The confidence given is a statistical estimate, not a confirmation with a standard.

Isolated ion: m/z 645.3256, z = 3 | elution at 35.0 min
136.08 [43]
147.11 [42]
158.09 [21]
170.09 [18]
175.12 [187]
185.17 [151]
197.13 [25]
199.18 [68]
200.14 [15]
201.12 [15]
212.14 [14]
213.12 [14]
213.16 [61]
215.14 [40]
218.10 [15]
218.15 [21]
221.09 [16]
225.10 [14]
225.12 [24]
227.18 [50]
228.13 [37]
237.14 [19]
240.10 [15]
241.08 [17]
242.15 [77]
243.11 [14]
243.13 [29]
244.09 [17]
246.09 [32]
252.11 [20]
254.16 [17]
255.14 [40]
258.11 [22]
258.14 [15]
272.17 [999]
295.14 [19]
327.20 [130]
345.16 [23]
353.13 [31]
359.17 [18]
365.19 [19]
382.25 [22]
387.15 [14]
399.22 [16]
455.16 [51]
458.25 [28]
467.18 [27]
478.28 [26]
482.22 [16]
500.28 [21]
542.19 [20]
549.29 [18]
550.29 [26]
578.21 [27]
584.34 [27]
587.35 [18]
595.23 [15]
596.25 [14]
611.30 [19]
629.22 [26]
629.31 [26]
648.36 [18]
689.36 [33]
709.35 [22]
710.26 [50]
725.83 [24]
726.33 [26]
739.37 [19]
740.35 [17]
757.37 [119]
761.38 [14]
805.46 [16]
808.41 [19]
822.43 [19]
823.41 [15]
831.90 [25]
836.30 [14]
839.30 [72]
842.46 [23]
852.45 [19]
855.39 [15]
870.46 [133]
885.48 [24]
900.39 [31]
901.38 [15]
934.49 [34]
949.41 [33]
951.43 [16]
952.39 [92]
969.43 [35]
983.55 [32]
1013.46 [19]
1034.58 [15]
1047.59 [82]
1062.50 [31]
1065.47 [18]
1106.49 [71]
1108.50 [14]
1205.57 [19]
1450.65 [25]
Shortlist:
  VINMVHNLLSSHDSDPR, 0.99
Share of listed intensity explained: 51% | Cleavages seen: 9 of 16 | Organism: Homo sapiens | Neutral mass: 1932.955 Da
Fragment annotation: 272.17 y2; 175.12 y1; 185.17 a2; 327.20 b3; 199.18 internal LL-28; 213.16 b2; 227.18 internal LL; 255.14 y2-17; 228.13 internal IN; 246.09 internal NM; 900.39 y8; 458.25 b4; 478.28 internal HNLL; 726.33 y6; 831.90 b15^2; 345.16 internal NMV; 158.09 y1-17; 252.11 internal HN; 237.14 internal VH; 365.19 internal HNL; 1013.46 y9; 808.41 b7; 359.17 internal INM; 254.16 y2-18; 482.22 internal NMVH; 1034.58 b9; 200.14 internal IN-28; 218.10 internal NM-28; 201.12 internal LS; 225.10 internal SH

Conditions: Organism: Homo sapiens. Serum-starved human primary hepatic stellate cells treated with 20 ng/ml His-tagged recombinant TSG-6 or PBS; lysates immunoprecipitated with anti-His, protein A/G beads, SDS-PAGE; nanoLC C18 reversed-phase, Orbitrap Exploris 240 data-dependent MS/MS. Sample conditions: material: primary hepatic stellate cells; treatment: vehicle (PBS); time: 1 h; extract: anti-His tag co-immunoprecipitation. Peptides were produced with trypsin as the protease. Fragment ions were generated by HCD.